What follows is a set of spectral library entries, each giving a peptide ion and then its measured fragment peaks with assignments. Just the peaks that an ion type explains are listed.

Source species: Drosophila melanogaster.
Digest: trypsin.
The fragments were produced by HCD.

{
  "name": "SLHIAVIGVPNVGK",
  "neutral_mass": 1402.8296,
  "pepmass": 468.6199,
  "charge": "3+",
  "mass": [110.0722,129.1031,130.0868,143.1188,147.1137,171.1136,173.1295,204.1354,212.1041,223.1576,251.1514,257.6542,303.2034,311.1725,320.1726,338.1837,368.1961,417.2477,451.2688,494.3123,514.3011,522.3065,593.3801,613.3735,621.3754,670.3914,791.4810],
  "y": [0.16,0.21,0.04,0.06,0.08,0.06,0.04,0.12,0.27,0.02,0.07,0.10,0.18,0.20,0.04,0.22,0.08,0.09,0.16,0.04,1.00,0.43,0.07,0.04,0.35,0.24,0.28],
  "ann": ["imm H","y1-H2O+","y1-NH3+","internal AV-CO","y1+","internal AV","a2+","y2+","internal PN","internal LH-CO","internal LH","y5++","y3+","internal VPN","b3-H2O+","b3+","internal GVPN","y4+","b4+","a5+","y5+","b5+","a6+","y6+","b6+","y7+","b8+"]
}
Match confidence: 0.99

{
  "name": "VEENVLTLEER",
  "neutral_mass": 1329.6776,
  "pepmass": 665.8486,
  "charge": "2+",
  "mass": [102.0557,175.1197,186.1246,197.1290,201.1243,214.1195,215.1396,226.0836,229.1194,241.0830,243.1351,244.0942,259.0941,304.1628,325.1519,343.1628,355.1264,358.1620,373.1374,433.2060,444.2109,454.1963,455.1760,472.2058,543.2794,546.2908,554.2494,571.2751,630.3126,647.3389,742.4119,760.4234,859.4921,956.5151,973.5359,1084.5742,1102.5784,1213.6123,1214.6049,1231.6199],
  "y": [0.08,0.20,0.04,0.03,0.47,0.03,0.02,0.04,0.43,0.04,0.02,0.09,0.05,0.16,0.05,0.07,0.08,0.08,0.06,0.12,0.06,0.05,0.05,0.13,0.05,0.17,0.03,0.07,0.02,0.56,0.05,1.00,0.21,0.04,0.32,0.04,0.44,0.03,0.05,0.08],
  "ann": ["imm E","y1+","internal NV-CO","internal LT-H2O","a2+","internal NV","internal LT","internal EN-H2O","b2+","internal EE-H2O","internal LE","internal EN","internal EE","y2+","internal ENV-H2O","internal ENV","internal EEN-H2O","b3+","internal EEN","y3+","a4+","b4-H2O+","b4-NH3+","b4+","y9-NH3++","y4+","b5-NH3+","b5+","y5-NH3+","y5+","y6-H2O+","y6+","y7+","y8-NH3+","y8+","y9-H2O+","y9+","y10-H2O+","y10-NH3+","y10+"]
}
Match confidence: 0.99

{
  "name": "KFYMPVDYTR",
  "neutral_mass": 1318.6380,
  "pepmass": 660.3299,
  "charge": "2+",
  "mass": [101.1080,120.0815,136.0764,175.1196,248.1763,258.1611,259.1447,276.1715,312.1569,421.2255,422.2078,439.2325,542.2825,570.2761,653.3281,733.3557,750.3812,881.4219,1044.4865,1191.5552],
  "y": [0.09,0.23,0.10,0.15,0.04,0.08,0.07,0.12,0.05,0.10,0.07,0.32,0.04,0.09,0.04,0.06,1.00,0.32,0.68,0.42],
  "ann": ["a1+","imm F","imm Y","y1+","a2+","b2-H2O+","b2-NH3+","b2+","internal PVD","b3-H2O+","b3-NH3+","b3+","a4+","b4+","y5+","y6-NH3+","y6+","b7+","b8+","y9+"]
}
Match confidence: 0.99

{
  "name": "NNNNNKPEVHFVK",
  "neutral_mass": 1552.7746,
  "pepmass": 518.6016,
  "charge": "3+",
  "mass": [102.0556,110.0720,120.0813,129.1029,130.0867,147.1132,201.0985,212.0666,229.0933,246.1820,326.1121,393.2502,530.3099,629.3777,758.4214,855.4757],
  "y": [0.10,0.48,0.28,1.00,0.31,0.64,0.08,0.29,0.29,0.26,0.08,0.20,0.19,0.18,0.10,0.59],
  "ann": ["imm E","imm H","imm F","y1-H2O+","y1-NH3+","y1+","a2+","b2-NH3+","b2+","y2+","b3-NH3+","y3+","y4+","y5+","y6+","y7+"]
}
Match confidence: 0.99